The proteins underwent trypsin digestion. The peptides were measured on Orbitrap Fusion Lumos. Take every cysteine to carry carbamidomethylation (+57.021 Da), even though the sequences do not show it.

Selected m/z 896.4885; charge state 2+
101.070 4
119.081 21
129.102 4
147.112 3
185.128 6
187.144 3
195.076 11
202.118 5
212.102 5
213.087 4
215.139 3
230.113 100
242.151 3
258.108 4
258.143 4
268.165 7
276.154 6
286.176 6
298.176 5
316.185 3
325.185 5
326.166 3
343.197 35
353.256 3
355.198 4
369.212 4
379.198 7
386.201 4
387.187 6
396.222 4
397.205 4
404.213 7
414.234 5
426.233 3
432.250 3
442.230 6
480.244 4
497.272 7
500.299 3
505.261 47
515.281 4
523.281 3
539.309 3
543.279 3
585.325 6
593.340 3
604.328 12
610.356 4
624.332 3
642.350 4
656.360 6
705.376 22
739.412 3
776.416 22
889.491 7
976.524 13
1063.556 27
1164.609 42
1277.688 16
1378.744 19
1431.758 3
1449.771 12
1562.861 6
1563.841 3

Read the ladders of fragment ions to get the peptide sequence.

Neutral mass 1790.962 Da (precursor m/z 896.4885, 2+).

y series, read from the C-terminus, beginning at water plus a proton (19.018):
y1 147.112: +128.094 = K
y2 276.154: +129.042 = E
y3 404.213: +128.059 = Q
y4 505.261: +101.048 = T
y5 604.328: +99.067 = V
y6 705.376: +101.048 = T
y7 776.416: +71.040 = A
y8 889.491: +113.075 = L/I
y9 976.524: +87.033 = S
y10 1063.556: +87.032 = S
y11 1164.609: +101.053 = T
y12 1277.688: +113.079 = L/I
y13 1378.744: +101.056 = T
y14 1449.771: +71.027 = A
y15 1562.861: +113.090 = L/I
Mass difference, last y ion to MH+: 229.11 = possibly Q + T (order not shown)

b series, reading in from the N-terminus, initial value a proton (1.007):
b2 230.113: +229.106 = possibly Q + T (order not shown)
b3 343.197: +113.084 = L/I
b4 414.234: +71.037 = A
b5 515.281: +101.047 = T

The steps fix <229.106>LATLTSSLATVTQEK, where a mass stands for residues that they leave open. Mass does not tell L from I, so L stands for either.

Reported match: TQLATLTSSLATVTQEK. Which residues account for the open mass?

229.106: TQ, 229.106 by calculation
The peptide's calculated mass is 1790.963 Da.

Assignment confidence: high
Marked peaks:
imm Q 101.070
y1-H2O 129.102
y1 147.112
internal LA 185.128
internal TL-CO 187.144
a2 202.118
b2-H2O 212.102
b2-NH3 213.087
internal TL 215.139
b2 230.113
internal QL 242.151
internal QE 258.108
y2-H2O 258.143
internal LAT-H2O 268.165
y2 276.154
internal LAT 286.176
internal TLT-H2O 298.176
internal TLT 316.185
b3-H2O 325.185
b3 343.197
y3-H2O 386.201
y3-NH3 387.187
b4-H2O 396.222
b4-NH3 397.205
y3 404.213
b4 414.234
b5-H2O 497.272
y4 505.261
b5 515.281
y10-H2O(2+) 523.281
y5 604.328
b6-H2O 610.356
y6 705.376
y7 776.416
y8 889.491
y9 976.524
y10 1063.556
y11 1164.609
y12 1277.688
y13 1378.744
y14-H2O 1431.758
y14 1449.771
y15 1562.861